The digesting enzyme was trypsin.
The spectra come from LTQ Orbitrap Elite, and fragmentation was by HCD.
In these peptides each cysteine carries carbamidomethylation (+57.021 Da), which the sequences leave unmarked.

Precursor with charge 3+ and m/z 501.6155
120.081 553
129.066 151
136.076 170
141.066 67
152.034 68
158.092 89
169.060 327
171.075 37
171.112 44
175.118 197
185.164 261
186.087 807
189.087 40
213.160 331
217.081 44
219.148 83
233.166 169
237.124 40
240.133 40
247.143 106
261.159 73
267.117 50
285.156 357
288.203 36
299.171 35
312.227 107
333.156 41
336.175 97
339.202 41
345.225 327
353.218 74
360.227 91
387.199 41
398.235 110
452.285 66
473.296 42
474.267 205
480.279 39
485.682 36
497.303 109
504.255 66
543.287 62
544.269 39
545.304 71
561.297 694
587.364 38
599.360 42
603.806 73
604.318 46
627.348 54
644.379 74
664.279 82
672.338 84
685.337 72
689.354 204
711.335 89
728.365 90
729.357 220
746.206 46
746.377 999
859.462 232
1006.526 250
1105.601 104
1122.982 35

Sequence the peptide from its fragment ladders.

Since the precursor at m/z 501.6155 has charge 3+, its neutral mass is 1501.825 Da.

Starting from water plus a proton (19.018), the y series reads from the C-terminus:
y1 175.118: +156.100 = R
y2 288.203: +113.085 = L/I
y3 345.225: +57.022 = G
y4 474.267: +129.042 = E
y5 561.297: +87.030 = S
y6 689.354: +128.057 = Q
y7 746.377: +57.023 = G
y8 859.462: +113.085 = L/I
y9 1006.526: +147.064 = F
y10 1105.601: +99.075 = V
MH+ minus the last y ion: 397.23 = residues left unassigned

b series, read from the N-terminus, starting from a proton (1.007):
b2 186.087: +185.080 = a gap (could be A + N, or G + Q, in either order)
b3 285.156: +99.069 = V
b4 398.235: +113.079 = L/I
b5 497.303: +99.068 = V
b6 644.379: +147.076 = F

Putting the steps together: [185.080 Da]VLVFLGQSEGLR. This is not a full sequence. I and L are not distinguished.

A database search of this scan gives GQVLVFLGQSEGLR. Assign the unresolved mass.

185.080: GQ, 185.080 by calculation
Whole peptide: calculated 1501.825 Da, measured 1501.825.

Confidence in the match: very strong, 99%
Peak annotations: 120.08 [immonium F], 158.09 [a2], 169.06 [b2-NH3], 171.11 [internal LG], 175.12 [y1], 185.16 [internal VL-CO], 186.09 [b2], 189.09 [internal SE-CO], 213.16 [internal VL], 217.08 [internal SE], 219.15 [internal VF-CO], 233.17 [internal FL-CO], 247.14 [internal VF], 261.16 [internal FL], 285.16 [b3], 288.20 [y2], 299.17 [internal LGQ], 312.23 [internal VLV], 336.18 [y6-H2O++], 345.23 [y3], 360.23 [internal LVF], 398.24 [b4], 474.27 [y4], 480.28 [b5-NH3], 497.30 [b5], 543.29 [y5-H2O], 544.27 [y5-NH3], 561.30 [y5], 627.35 [b6-NH3], 644.38 [b6], 672.34 [y6-NH3], 689.35 [y6], 728.37 [y7-H2O], 729.36 [y7-NH3], 746.38 [y7], 859.46 [y8], 1006.53 [y9], 1105.60 [y10]